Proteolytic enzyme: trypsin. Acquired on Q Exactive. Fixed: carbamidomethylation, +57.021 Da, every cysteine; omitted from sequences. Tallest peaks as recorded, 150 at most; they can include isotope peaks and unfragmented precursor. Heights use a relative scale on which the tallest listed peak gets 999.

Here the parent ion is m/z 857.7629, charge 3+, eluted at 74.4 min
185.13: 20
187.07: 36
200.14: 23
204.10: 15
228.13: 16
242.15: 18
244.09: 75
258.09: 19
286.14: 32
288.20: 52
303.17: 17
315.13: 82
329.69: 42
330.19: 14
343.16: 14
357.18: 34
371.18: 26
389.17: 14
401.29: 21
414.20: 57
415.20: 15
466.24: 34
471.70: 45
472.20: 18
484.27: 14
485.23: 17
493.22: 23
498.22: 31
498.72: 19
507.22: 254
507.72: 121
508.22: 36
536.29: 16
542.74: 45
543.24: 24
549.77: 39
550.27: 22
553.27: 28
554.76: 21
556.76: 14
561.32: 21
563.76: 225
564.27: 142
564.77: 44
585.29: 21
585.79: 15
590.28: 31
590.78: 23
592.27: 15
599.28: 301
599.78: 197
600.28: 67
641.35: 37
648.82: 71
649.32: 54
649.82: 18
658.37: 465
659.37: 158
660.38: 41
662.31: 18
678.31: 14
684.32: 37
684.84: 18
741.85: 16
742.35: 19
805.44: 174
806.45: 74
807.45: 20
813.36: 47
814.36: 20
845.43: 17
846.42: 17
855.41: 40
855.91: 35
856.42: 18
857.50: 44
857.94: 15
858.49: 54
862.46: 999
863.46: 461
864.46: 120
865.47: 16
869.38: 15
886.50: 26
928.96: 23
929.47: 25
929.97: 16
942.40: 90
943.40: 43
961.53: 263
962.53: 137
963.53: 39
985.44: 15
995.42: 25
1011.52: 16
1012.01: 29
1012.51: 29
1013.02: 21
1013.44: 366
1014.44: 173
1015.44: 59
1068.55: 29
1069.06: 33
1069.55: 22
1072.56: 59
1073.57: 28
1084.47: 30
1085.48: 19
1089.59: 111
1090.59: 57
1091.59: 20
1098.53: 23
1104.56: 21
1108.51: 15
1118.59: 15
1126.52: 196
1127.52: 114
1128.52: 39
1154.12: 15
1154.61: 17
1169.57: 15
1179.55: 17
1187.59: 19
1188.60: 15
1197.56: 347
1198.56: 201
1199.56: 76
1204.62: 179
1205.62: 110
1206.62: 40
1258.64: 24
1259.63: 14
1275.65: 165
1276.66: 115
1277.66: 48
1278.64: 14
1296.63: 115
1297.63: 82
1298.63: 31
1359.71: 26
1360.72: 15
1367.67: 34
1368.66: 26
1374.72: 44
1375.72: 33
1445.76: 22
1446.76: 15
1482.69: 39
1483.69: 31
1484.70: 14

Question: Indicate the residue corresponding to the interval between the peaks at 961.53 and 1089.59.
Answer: Observed difference: 128.06. Matching residue: glutamine (Q). Residue mass: 128.06.

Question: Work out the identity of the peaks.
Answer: 185.13 = IA internal, 187.07 = AD internal, 200.14 = QV-CO internal, 228.13 = QV internal, 242.15 = GIA internal, 244.09 = DQ internal, 258.09 = PC internal, 286.14 = VAD internal, 288.20 = y2, 315.13 = ADQ internal, 329.69 = y5++, 330.19 = y5++ iso1, 343.16 = DQV internal, 357.18 = AVAD internal, 371.18 = PCI internal, 401.29 = y3, 414.20 = VADQ internal, 415.20 = VADQ internal iso1, 466.24 = b5, 471.70 = b9++, 472.20 = b9++ iso1, 498.22 = b10-H2O++, 498.72 = b10-H2O++ iso1, 507.22 = b10++, 507.72 = b10++ iso1, 508.22 = b10++ iso2, 553.27 = b6, 554.76 = b11-H2O++, 561.32 = y4, 563.76 = b11++, 564.27 = b11++ iso1, 564.77 = b11++ iso2, 590.28 = b12-H2O++, 590.78 = b12-H2O++ iso1, 599.28 = b12++, 599.78 = b12++ iso1, 600.28 = b12++ iso2, 641.35 = y5-NH3, 648.82 = b13++, 649.32 = b13++ iso1, 649.82 = b13++ iso2, 658.37 = y5, 659.37 = y5 iso1, 660.38 = y5 iso2, 741.85 = b15++, 742.35 = b15++ iso1, 805.44 = y6, 806.45 = y6 iso1, 807.45 = y6 iso2, 813.36 = b8, 814.36 = b8 iso1, 845.43 = y7-NH3, 846.42 = y7-NH3 iso1, 855.41 = b17++, 855.91 = b17++ iso1, 856.42 = b17++ iso2, 862.46 = y7, 863.46 = y7 iso1, 864.46 = y7 iso2, 865.47 = y7 iso3, 942.40 = b9, 943.40 = b9 iso1, 961.53 = y8, 962.53 = y8 iso1, 963.53 = y8 iso2, 985.44 = a10, 995.42 = b10-H2O, 1013.44 = b10, 1014.44 = b10 iso1, 1015.44 = b10 iso2, 1072.56 = y9-NH3, 1073.57 = y9-NH3 iso1, 1089.59 = y9, 1090.59 = y9 iso1, 1091.59 = y9 iso2, 1098.53 = a11, 1108.51 = b11-H2O, 1126.52 = b11, 1127.52 = b11 iso1, 1128.52 = b11 iso2, 1169.57 = a12, 1179.55 = b12-H2O, 1187.59 = y10-NH3, 1188.60 = y10-NH3 iso1, 1197.56 = b12, 1198.56 = b12 iso1, 1199.56 = b12 iso2, 1204.62 = y10, 1205.62 = y10 iso1, 1206.62 = y10 iso2, 1258.64 = y11-NH3, 1259.63 = y11-NH3 iso1, 1275.65 = y11, 1276.66 = y11 iso1, 1277.66 = y11 iso2, 1296.63 = b13, 1297.63 = b13 iso1, 1298.63 = b13 iso2, 1367.67 = b14, 1368.66 = b14 iso1, 1374.72 = y12, 1375.72 = y12 iso1, 1445.76 = y13, 1446.76 = y13 iso1, 1482.69 = b15, 1483.69 = b15 iso1, 1484.70 = b15 iso2

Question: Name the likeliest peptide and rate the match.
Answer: SGIAHSMEEALAVADQVGFPCIIR
How sure: very high, 99%